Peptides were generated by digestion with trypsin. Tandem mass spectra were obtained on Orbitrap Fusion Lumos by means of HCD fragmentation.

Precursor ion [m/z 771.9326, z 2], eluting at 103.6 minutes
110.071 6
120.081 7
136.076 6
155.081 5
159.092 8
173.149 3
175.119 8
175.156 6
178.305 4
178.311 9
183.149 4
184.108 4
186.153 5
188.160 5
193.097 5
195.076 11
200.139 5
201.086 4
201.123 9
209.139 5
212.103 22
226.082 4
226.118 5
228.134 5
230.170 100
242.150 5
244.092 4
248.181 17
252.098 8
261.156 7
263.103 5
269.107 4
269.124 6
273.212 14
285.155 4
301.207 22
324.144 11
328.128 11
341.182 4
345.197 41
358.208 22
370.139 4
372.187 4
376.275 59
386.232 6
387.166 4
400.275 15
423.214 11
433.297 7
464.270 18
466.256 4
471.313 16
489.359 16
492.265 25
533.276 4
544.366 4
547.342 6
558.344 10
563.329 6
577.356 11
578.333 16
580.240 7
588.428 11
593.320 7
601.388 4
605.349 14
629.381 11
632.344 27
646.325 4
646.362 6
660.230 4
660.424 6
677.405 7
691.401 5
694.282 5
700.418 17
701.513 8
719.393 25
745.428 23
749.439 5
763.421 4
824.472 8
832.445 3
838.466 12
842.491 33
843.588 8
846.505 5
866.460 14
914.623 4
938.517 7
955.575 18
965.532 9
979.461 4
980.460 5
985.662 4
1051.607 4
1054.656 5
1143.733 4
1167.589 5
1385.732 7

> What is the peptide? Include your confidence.
1) (tmt)-DFINFVSDK(tmt)	high

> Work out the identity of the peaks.
120.081 imm. F, 230.170 cleaved tag, 345.197 b(1), 376.275 y(1), 464.270 a(2), 492.265 b(2), 577.356 a(3), 578.333 y(3), 605.349 b(3), 677.405 y(4), 691.401 a(4), 719.393 b(4), 763.421 prec-NH3 2+, 824.472 y(5), 838.466 a(5), 866.460 b(5), 938.517 y(6), 965.532 b(6), 1051.607 y(7), 1167.589 b(8)